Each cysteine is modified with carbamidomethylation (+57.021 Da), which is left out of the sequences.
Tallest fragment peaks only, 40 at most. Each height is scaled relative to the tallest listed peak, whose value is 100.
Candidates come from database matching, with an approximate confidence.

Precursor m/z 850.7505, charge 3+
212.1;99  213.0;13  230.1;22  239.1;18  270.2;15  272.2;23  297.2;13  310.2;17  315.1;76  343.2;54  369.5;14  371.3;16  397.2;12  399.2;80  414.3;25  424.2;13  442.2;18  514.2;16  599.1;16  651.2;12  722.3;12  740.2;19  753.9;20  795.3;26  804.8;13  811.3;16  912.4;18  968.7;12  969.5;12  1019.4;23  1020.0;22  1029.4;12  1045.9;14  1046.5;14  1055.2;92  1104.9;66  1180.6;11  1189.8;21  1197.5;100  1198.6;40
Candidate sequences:
1. ATGLVATSEITHATPASFGSHDHSR | 99%
Modified residues: none | Elemental formula: C108H168N34O38 | Precursor error: +1.5 ppm | Backbone bonds with an ion: 11 of 24 | Source protein: Alkaline phosphatase 3 (phoB, P19405) | Protein's organism: Bacillus subtilis | Neutral mass: 2549.230 Da
Ions assigned: {"y3": 399.2, "y4": 514.2, "y5": 651.2, "y7": 795.3, "y9": 1029.4, "y11": 1197.5, "y14++": 753.9, "y20++": 1055.2, "y21++": 1104.9, "y23++": 1189.8, "b3": 230.1, "b4": 343.2, "b5": 442.2, "b3-H2O": 212.1, "b5-H2O": 424.2, "a4": 315.1, "a5": 414.3, "b17++ or y15++": 804.8, "y19++ or b21++": 1019.4, "y23-H2O++ or y11-NH3": 1180.6, "y11 M+1": 1198.6}

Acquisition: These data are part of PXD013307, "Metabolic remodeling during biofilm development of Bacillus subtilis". Sampled organism(s): Bacillus subtilis subsp. subtilis NCIB 3610 = ATCC 6051 = DSM 10. Experimental condition: strain: NCIB 3610; material: pellicle biofilm cells; time: 28 h. Protease for the digest: trypsin. Fragmentation mode: HCD. Fragments were measured at unit resolution, so match them within 0.5 m/z.